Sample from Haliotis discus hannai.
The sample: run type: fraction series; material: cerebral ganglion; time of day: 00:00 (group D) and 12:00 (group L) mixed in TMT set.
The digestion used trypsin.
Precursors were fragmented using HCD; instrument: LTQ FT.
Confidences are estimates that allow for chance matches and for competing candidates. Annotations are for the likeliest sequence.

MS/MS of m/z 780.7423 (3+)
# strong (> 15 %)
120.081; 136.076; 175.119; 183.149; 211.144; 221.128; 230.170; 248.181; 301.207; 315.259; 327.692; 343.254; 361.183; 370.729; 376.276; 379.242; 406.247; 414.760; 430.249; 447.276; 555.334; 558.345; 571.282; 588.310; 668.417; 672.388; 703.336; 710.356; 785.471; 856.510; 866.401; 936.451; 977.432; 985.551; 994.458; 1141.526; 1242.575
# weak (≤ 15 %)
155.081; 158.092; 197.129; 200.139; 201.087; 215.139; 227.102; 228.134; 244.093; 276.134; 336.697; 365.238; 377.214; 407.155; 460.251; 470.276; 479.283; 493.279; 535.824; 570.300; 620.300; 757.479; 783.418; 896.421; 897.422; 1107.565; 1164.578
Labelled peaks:
ion	m/z
y1	175.12
y3	361.18
y4	460.25
y5	588.31
y6	703.34
y7	866.40
y8	994.46
y9	1141.53
y10	1242.58
b2	201.09
b3	558.35
b4	672.39
b4 2+	336.70
b5	785.47
b6	856.51
b7	985.55
b7 2+	493.28
y1-NH3	158.09
y5-H2O	570.30
y5-NH3	571.28
y8-NH3	977.43
b4-H2O 2+	327.69
a5	757.48
IT-H2O internal	197.13
NL-CO internal	200.14
IT internal	215.14
NL internal	228.13
DQ internal	244.09
FQ internal	276.13
QYD internal	407.16
Imm-F	120.08
Imm-Y	136.08
whole tag	230.17
Putative peptide: AEK[TMT6plex]NLAEITFQYDQVADR
Assignment confidence: secure, 99%
Monoisotopic mass: 2339.1960 Da; Order taken from the database: A1-E2, A16-D17